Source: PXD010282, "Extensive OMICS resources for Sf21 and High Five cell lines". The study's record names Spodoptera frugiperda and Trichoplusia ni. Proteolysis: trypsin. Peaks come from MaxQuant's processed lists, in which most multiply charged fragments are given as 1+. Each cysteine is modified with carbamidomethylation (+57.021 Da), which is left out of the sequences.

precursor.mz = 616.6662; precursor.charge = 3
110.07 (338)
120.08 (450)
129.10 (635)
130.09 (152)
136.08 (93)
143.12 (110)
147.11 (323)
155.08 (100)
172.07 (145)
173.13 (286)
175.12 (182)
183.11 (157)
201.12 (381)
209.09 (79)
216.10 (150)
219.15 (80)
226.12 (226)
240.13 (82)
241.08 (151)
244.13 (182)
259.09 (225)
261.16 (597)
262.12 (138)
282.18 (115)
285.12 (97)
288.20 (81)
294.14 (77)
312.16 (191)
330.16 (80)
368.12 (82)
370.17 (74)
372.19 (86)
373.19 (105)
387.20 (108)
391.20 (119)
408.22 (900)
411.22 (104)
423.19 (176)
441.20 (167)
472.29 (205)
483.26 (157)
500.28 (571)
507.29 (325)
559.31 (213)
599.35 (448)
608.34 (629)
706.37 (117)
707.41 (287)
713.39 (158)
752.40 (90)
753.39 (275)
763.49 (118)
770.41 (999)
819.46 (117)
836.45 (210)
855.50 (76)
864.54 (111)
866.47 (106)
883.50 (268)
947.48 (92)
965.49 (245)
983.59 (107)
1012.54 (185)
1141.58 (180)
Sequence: KGSNIVNGLEEVTVFNK
Estimated confidence: secure, 99%
Alternative assignments: none
Mods: none
Calculated monoisotopic mass: 1846.9789 Da
Mass error: -1.1 ppm
Share of listed intensity explained: 76%
Bond coverage: 13 of 16
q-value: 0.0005
Fragment ions:
- 120.08: immonium F
- 129.10: y1-H2O
- 130.09: y1-NH3
- 147.11: y1
- 172.07: int(NG)
- 173.13: int(VT-CO)
- 183.11: int(VT-H2O)
- 201.12: int(VT)
- 241.08: int(EE-H2O)
- 244.13: y2-NH3
- 259.09: int(EE)
- 261.16: y2
- 262.12: int(FN)
- 312.16: int(EVT-H2O)
- 330.16: int(EVT)
- 370.17: b4-NH3
- 372.19: int(GSNI)
- 387.20: b4
- 391.20: y3-NH3
- 408.22: y3
- 472.29: a5
- 500.28: b5
- 507.29: y4
- 599.35: b6
- 608.34: y5
- 707.41: y6
- 713.39: b7
- 752.40: b8-H2O
- 753.39: b8-NH3
- 770.41: b8
- 836.45: y7
- 855.50: a9
- 866.47: b9-NH3
- 883.50: b9
- 947.48: y8-H2O
- 965.49: y8
- 1012.54: b10
- 1141.58: b11